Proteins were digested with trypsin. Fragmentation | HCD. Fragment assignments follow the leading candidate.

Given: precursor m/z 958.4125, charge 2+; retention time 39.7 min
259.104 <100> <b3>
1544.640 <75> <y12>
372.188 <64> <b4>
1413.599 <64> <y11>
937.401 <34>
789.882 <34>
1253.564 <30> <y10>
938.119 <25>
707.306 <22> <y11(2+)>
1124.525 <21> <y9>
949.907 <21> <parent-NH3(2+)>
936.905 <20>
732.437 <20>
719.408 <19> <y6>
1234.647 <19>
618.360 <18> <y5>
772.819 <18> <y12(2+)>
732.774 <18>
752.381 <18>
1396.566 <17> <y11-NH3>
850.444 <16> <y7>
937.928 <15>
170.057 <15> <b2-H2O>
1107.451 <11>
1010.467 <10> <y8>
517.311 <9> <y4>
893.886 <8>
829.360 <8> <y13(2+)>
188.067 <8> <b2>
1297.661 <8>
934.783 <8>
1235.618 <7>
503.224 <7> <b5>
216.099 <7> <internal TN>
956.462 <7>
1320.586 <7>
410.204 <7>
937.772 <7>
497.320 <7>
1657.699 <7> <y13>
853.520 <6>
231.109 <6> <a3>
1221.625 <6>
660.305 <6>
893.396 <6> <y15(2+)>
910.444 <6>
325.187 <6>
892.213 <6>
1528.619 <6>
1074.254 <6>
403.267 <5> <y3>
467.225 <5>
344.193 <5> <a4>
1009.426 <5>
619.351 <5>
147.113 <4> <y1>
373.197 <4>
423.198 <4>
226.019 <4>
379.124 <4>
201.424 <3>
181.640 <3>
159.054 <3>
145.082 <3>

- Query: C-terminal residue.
  The residue is lysine (K).

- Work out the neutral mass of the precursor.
  The value is 1914.810 Da, the product of (m/z − 1.00728) and 2.

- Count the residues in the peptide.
  The peptide has 16 residues.

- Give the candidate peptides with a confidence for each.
  (+43.01)-SGAIMC(+57.02)ENC(+57.02)MTTNQKK - 99%